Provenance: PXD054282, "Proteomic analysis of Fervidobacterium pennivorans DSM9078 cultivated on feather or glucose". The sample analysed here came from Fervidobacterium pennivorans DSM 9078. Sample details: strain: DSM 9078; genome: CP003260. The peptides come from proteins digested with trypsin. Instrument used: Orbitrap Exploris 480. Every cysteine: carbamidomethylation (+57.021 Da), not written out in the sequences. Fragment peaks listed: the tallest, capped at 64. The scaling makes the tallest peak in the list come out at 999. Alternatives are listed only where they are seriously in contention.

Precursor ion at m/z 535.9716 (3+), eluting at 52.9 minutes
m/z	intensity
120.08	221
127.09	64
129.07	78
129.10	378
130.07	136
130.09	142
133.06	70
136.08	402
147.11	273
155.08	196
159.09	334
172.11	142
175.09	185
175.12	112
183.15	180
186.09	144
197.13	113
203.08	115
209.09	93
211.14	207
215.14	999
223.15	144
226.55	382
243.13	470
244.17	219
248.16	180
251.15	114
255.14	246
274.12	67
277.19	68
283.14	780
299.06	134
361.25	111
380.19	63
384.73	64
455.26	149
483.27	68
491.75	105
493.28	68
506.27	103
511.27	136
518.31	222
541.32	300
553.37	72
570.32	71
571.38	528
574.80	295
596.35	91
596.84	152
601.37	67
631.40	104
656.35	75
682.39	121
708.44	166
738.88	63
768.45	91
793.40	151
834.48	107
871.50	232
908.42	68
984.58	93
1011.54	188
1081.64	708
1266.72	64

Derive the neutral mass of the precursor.
It is 1604.893 Da, since (m/z − 1.00728) × 3 gives that value.

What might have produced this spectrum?
IEPGQPIYHPLLTK
Probability: 99%

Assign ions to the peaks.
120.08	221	unknown
127.09	64	PG-CO internal
129.07	78	unknown
129.10	378	y1-H2O
130.07	136	unknown
130.09	142	y1-NH3
133.06	70	unknown
136.08	402	imm(Y)
147.11	273	y1
155.08	196	PG internal
159.09	334	unknown
172.11	142	unknown
175.09	185	unknown
175.12	112	unknown
183.15	180	PI-CO internal
186.09	144	GQ internal
197.13	113	unknown
203.08	115	unknown
209.09	93	unknown
211.14	207	PI internal
215.14	999	a2
223.15	144	unknown
226.55	382	unknown
243.13	470	b2
244.17	219	unknown
248.16	180	y2
251.15	114	unknown
255.14	246	unknown
274.12	67	unknown
277.19	68	y5-H2O++
283.14	780	PGQ internal
299.06	134	unknown
361.25	111	y3
380.19	63	PGQP internal
384.73	64	unknown
455.26	149	y12+++
483.27	68	unknown
491.75	105	unknown
493.28	68	PGQPI internal
506.27	103	unknown
511.27	136	PIYH internal
518.31	222	unknown
541.32	300	y9++
553.37	72	y5-H2O
570.32	71	unknown
571.38	528	y5
574.80	295	unknown
596.35	91	y10-H2O++
596.84	152	y10-NH3++
601.37	67	unknown
631.40	104	unknown
656.35	75	unknown
682.39	121	y12++
708.44	166	y6
738.88	63	unknown
768.45	91	unknown
793.40	151	unknown
834.48	107	unknown
871.50	232	y7
908.42	68	unknown
984.58	93	y8
1011.54	188	unknown
1081.64	708	y9
1266.72	64	y11
Probably co-isolated: MAAWHGADHIMVIR (3+), giving 175.12 -> y1 | 203.08 -> b2 | 274.12 -> b3 | 518.31 -> y4 | 631.40 -> y5 | 768.45 -> y6 | 1011.54 -> y9